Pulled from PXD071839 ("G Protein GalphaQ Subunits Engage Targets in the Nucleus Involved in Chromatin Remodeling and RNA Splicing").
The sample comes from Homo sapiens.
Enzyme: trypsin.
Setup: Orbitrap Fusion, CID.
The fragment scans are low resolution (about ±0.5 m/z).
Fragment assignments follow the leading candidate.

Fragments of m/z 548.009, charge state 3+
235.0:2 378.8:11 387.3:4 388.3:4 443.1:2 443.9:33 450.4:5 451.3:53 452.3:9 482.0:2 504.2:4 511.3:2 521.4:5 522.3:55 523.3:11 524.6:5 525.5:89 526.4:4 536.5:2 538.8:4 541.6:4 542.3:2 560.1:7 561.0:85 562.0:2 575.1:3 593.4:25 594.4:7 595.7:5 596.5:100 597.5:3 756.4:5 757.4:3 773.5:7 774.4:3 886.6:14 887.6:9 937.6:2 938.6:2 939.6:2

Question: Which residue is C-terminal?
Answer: That is lysine (K).

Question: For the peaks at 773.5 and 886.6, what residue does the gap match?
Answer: It works out to 113.1, which fits leucine or isoleucine (L/I) (residue mass 113.1).

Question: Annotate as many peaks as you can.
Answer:
| m/z | ion |
|---|---|
| 451.3 | y1 +K(tmtpro) |
| 522.3 | y2 +A |
| 593.4 | y3 +A |
| 756.4 | y4 +Y |
| 773.5 | b5 |
| 387.3 | b5++ |
| 886.6 | b6 +L |
| 443.9 | b6++ |
| 525.5 | b7++ +Y |
| 561.0 | b8++ +A |
| 596.5 | b9++ +A |
| 452.3 | y1 isotope |
| 523.3 | y2 isotope |
| 594.4 | y3 isotope |
| 757.4 | y4 isotope |
| 774.4 | b5 isotope |
| 887.6 | b6 isotope |

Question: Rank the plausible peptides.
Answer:
  (tmtpro)-IQGLGLYAAK(tmtpro): very strong

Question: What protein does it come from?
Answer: Histone-lysine N-methyltransferase 2D (KMT2D, O14686), residues 5406 to 5415.